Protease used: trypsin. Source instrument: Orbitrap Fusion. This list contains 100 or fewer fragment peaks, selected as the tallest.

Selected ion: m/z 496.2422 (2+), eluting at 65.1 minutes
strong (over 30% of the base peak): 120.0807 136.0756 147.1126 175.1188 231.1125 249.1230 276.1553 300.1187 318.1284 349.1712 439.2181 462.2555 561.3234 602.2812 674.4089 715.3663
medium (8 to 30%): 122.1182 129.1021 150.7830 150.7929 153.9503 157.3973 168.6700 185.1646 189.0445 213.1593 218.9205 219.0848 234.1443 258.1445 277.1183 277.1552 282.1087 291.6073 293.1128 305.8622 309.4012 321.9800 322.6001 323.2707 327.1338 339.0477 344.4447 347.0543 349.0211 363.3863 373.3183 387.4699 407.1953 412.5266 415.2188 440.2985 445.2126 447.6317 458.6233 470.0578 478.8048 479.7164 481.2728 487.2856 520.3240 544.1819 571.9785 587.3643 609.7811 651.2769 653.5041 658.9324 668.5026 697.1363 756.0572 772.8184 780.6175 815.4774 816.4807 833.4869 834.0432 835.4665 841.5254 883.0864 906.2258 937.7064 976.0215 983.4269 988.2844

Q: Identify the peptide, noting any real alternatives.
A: EFLYYEK (0.98)

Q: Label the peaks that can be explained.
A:
* 147.1126 = y1
* 276.1553 = y2
* 439.2181 = y3
* 602.2812 = y4
* 715.3663 = y5
* 277.1183 = b2
* 129.1021 = y1-H2O
* 258.1445 = y2-H2O
* 249.1230 = a2
* 120.0807 = immonium F
* 136.0756 = immonium Y

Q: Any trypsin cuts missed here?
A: Zero.

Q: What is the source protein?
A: Tubulin-specific chaperone A (CHLRE_16g670800v5, A8ISI4), residues 24 to 30.

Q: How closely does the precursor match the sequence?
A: Using the theoretical m/z of 496.2422, one obtains an error of 0.0 ppm.